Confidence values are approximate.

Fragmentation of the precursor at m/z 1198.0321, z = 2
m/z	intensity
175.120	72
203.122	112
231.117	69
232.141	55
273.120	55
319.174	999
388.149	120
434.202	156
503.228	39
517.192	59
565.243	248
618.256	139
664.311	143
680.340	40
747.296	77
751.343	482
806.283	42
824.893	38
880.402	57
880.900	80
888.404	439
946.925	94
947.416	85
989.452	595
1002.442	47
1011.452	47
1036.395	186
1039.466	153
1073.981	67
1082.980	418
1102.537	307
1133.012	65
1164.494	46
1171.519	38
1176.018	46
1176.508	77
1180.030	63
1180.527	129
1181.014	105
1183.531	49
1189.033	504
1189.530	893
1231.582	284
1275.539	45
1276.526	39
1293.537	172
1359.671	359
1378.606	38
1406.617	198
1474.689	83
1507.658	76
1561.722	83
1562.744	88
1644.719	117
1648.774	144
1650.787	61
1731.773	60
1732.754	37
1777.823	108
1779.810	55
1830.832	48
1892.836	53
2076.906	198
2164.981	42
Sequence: MVSGQDESSDKEITHSVMDSGR [99%]
PTMs: none
Chemical formula: C94H155N29O40S2
Error: +2.9 ppm
Backbone bonds with an ion: 19 of 21
Stretches of unproven order: M1-V2, G4-Q5
Fragment matches:
175.120	72	y1
203.122	112	a2
231.117	69	b2
232.141	55	y2
273.120	55	int(SGQ)
319.174	999	y3
388.149	120	int(SGQD)
434.202	156	y4
503.228	39	b5
517.192	59	?
565.243	248	y5
618.256	139	b6
664.311	143	y6
680.340	40	y12^2+
747.296	77	b7
751.343	482	y7
806.283	42	?
824.893	38	y15^2+
880.402	57	y16-H2O^2+
880.900	80	y16-NH3^2+
888.404	439	y8
946.925	94	y17^2+
947.416	85	?
989.452	595	y9
1002.442	47	y18-NH3^2+
1011.452	47	?
1036.395	186	b10
1039.466	153	y19^2+
1073.981	67	y20-H2O^2+
1082.980	418	y20^2+
1102.537	307	y10
1133.012	65	?
1164.494	46	b11
1171.519	38	?
1176.018	46	?
1176.508	77	?
1180.030	63	?
1180.527	129	?
1181.014	105	?
1183.531	49	?
1189.033	504	precursor-H2O^2+
1189.530	893	precursor-NH3^2+
1231.582	284	y11
1275.539	45	b12-H2O
1276.526	39	b12-NH3
1293.537	172	b12
1359.671	359	y12
1378.606	38	?
1406.617	198	b13
1474.689	83	y13
1507.658	76	b14
1561.722	83	y14
1562.744	88	?
1644.719	117	b15
1648.774	144	y15
1650.787	61	?
1731.773	60	b16
1732.754	37	?
1777.823	108	y16
1779.810	55	?
1830.832	48	b17
1892.836	53	y17
2076.906	198	b19
2164.981	42	y20

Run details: Organism: Homo sapiens. Protease used: trypsin. Fragmentation used: HCD.